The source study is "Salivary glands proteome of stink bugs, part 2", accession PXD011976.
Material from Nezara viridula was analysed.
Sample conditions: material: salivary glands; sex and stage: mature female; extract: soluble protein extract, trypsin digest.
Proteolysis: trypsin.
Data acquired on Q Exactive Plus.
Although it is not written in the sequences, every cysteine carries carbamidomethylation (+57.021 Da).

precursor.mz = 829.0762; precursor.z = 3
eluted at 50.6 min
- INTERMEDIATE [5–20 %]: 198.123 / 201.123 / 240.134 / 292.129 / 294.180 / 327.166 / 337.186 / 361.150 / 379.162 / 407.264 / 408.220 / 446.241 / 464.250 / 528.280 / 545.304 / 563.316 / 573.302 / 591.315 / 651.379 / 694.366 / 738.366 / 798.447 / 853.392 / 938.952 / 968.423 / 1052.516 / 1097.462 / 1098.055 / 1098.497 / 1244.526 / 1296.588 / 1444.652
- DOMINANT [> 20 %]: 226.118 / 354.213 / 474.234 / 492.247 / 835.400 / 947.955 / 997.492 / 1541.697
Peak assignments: [(947.955, "y16++"), (1541.697, "y13"), (226.118, "internal PQ"), (354.213, "internal PQK"), (474.234, "b5-H2O"), (835.400, "y14++"), (997.492, "y17++"), (492.247, "b5"), (361.150, "b4-H2O"), (591.315, "b6"), (573.302, "b6-H2O"), (1244.526, "y10"), (292.129, "b3"), (464.250, "b9-NH3++"), (1097.462, "y9"), (379.162, "b4"), (968.423, "y8"), (294.180, "y2"), (201.123, "internal SL"), (407.264, "y3"), (563.316, "a6"), (651.379, "internal PQKPSL"), (738.366, "y6"), (853.392, "y7"), (198.123, "internal PQ-CO"), (1444.652, "y12"), (938.952, "b17++")]
Leading candidate: SGFSLVPQKPSLFEDDESDLFK
Confidence in the match: near certain, 99%
Mods: none | Calculated mass: 2484.2060 Da | Mass error: +0.3 ppm | Intensity explained: 83% | Bond coverage: 15 of 21 | Residues whose order the peaks leave open: S1-F3, P7-Q8, S11-L12, S18-D19, F21-K22